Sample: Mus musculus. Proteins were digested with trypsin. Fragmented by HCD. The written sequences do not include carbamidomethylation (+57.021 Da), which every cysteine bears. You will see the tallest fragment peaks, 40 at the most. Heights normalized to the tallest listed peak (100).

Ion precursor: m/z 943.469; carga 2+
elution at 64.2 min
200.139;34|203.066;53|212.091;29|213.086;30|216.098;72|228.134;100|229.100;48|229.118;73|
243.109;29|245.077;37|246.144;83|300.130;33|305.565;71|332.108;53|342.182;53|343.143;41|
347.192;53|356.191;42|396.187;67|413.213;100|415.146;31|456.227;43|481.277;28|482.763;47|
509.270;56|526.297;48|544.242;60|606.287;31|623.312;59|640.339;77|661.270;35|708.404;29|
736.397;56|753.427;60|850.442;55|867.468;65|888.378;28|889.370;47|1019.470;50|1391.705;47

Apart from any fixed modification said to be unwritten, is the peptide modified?
No, there is none to report.

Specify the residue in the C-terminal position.
That is leucine or isoleucine (L/I).

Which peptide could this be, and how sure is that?
- LNQGININPMLSDETNL [near certain, 99%]

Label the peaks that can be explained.
b2	228.134
b4	413.213
y2	246.144
b6	640.339
y2-NH3	229.118
internal TN	216.098
b4-NH3	396.187
b8	867.468
b7	753.427
internal PMLSD	544.242
b6-NH3	623.312
b5-NH3	509.270
b7-NH3	736.397
b8-NH3	850.442
internal SD	203.066
internal PML	342.182
y3	347.192
internal SDE	332.108
y9	1019.470
b5	526.297
internal PM	229.100
internal INPM	456.227
b3	356.191
internal NPM	343.143
internal DE	245.077
y6-NH3	661.270
a2	200.139
internal NQG	300.130
internal NQ	243.109

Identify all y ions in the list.
y2, y3 and y9.